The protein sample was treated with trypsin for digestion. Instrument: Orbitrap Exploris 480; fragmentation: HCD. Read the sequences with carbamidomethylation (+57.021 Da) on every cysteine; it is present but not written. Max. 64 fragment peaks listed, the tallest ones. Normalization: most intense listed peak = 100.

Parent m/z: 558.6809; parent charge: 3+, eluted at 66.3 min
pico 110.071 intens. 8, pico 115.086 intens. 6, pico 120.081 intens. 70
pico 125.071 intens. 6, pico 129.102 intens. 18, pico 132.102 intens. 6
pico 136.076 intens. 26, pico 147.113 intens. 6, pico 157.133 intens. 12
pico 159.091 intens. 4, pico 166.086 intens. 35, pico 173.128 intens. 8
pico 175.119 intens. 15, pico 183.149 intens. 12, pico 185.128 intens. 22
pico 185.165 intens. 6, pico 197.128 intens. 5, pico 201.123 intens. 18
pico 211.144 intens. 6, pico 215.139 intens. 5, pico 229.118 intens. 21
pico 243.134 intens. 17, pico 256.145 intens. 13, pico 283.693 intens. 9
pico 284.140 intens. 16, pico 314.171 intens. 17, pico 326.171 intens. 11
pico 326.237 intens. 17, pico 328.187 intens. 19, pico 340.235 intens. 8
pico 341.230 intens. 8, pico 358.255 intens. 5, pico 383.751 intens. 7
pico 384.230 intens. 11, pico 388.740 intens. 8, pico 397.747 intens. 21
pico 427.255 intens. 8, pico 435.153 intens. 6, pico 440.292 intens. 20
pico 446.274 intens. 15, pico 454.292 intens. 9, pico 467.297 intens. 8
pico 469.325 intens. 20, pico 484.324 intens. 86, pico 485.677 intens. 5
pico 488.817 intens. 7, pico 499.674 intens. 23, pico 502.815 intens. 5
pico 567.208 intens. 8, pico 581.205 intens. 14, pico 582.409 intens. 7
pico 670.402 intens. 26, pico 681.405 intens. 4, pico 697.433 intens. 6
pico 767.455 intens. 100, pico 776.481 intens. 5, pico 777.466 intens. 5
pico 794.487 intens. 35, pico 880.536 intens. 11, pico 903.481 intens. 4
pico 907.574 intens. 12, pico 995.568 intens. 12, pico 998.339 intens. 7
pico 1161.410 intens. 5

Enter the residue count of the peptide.
14 residues long.

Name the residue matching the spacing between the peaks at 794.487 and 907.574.
Gap: 113.087 | Match: leucine or isoleucine (L/I) | Residue mass: 113.084

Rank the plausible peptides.
RAIKPLDLPWPVLR
Confidence: 0.99

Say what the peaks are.
* 175.119 = y1
* 484.324 = y4
* 670.402 = y5
* 767.455 = y6
* 384.230 = y6 2+
* 880.536 = y7
* 995.568 = y8
* 341.230 = b3
* 469.325 = b4
* 283.693 = b5 2+
* 340.235 = b6 2+
* 794.487 = b7
* 397.747 = b7 2+
* 907.574 = b8
* 454.292 = b8 2+
* 502.815 = b9 2+
* 467.297 = y4-NH3
* 776.481 = b7-H2O
* 777.466 = b7-NH3
* 388.740 = b7-H2O 2+
* 157.133 = internal AI-CO
* 183.149 = internal PL-CO
* 185.128 = internal AI
* 197.128 = internal PV
* 201.123 = internal LD-CO
* 211.144 = internal PL
* 229.118 = internal LD
* 256.145 = internal PW-CO
* 284.140 = internal PW
* 326.171 = internal PLD
* 159.091 = immonium W

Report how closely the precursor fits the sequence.
A theoretical m/z of 558.6786 puts the error at +4.1 ppm.

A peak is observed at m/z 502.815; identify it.
m/z 502.815 is due to b9 2+, that is, the first 9 residues (RAIKPLDLP), charge 2+.

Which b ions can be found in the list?
b3, b4, b5, b6, b7, b8 and b9.